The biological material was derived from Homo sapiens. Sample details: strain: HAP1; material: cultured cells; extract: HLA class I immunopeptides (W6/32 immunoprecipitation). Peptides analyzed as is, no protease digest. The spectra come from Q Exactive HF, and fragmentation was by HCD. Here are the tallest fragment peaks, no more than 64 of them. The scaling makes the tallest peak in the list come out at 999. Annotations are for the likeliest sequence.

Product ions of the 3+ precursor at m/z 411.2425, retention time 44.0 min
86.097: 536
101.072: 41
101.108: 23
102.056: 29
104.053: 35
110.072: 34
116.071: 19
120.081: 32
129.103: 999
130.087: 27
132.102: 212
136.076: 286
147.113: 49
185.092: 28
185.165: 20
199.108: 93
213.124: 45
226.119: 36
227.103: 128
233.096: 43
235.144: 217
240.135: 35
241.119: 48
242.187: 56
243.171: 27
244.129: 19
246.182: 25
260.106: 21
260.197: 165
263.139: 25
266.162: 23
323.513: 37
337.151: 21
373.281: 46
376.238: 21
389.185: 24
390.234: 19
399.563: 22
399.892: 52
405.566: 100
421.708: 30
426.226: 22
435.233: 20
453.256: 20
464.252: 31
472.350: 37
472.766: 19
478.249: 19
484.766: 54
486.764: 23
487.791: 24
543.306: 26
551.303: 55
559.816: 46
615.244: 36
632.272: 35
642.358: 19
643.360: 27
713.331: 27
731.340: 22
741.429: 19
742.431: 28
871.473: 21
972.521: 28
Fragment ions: y1 +L (132.102), y2 +K (260.197), y3 +I (373.281), y4 +V (472.350), y8 2+ (487.791), b3 +KEM (389.185), b5 +QD (632.272), b8 +KVI (972.521), b8 2+ (486.764), y2-H2O (242.187), y2-NH3 (243.171), y9-H2O 2+ (543.306), b2-H2O (240.135), b2-NH3 (241.119), b5-NH3 (615.244), b7-NH3 2+ (421.708), b8-NH3 2+ (478.249), a1 (101.108), p-NH3 3+ (405.566), imm L/I (86.097), imm Q (101.072), imm E (102.056), imm M (104.053)
Call: KEMQDKVIKL
Confidence in the match: confident
Could also be: none found
Chemical formula: C54H98N14O16S
Calculated monoisotopic mass: 1230.7006 Da
Precursor error: +4.1 ppm
Explained intensity: 37%
Cleavages seen: 7 of 9
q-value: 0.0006
Protein: Structural maintenance of chromosomes protein 2 (SMC2, O95347)
Protein positions: 254-263
Organism: Homo sapiens
Neutral mass: 1230.706 Da
Residues whose order the peaks leave open: K1-E2, Q4-D5